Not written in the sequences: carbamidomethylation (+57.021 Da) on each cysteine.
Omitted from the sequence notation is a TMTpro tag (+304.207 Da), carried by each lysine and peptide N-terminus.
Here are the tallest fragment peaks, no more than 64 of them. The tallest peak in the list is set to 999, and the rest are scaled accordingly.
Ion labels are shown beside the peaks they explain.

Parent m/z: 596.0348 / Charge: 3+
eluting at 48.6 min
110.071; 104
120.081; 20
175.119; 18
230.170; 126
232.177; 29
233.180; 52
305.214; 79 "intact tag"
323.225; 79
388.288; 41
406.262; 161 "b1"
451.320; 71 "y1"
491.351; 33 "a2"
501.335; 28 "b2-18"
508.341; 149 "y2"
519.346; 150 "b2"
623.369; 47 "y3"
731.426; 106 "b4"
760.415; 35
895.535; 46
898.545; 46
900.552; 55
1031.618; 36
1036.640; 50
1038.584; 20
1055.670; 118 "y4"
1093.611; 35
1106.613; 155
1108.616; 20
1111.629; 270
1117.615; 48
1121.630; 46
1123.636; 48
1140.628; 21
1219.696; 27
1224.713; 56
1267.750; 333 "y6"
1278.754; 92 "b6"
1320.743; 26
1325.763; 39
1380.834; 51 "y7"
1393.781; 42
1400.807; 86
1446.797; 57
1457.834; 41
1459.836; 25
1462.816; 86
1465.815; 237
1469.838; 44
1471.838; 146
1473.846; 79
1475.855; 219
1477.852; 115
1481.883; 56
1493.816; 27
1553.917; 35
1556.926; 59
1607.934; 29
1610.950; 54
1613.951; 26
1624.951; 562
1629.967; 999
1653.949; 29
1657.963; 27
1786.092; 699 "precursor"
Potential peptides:
#1 TIPDKDGK (confidence 0.99)
Calculated mass: 1785.0818 Da | Precursor mass error: +0.4 ppm | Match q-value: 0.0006 | Measured neutral mass: 1785.083 Da | Termini: one end was not made by the enzyme | Residues whose order the peaks leave open: P3-D4

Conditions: Origin (species): Rattus norvegicus. Experimental condition: material: hippocampus; time: young adult (8 weeks old at start); tmt mix: ethanol gavage and water gavage rats; fraction: 7. For digestion, trypsin was used. Mass spectrometer used: Q Exactive HF.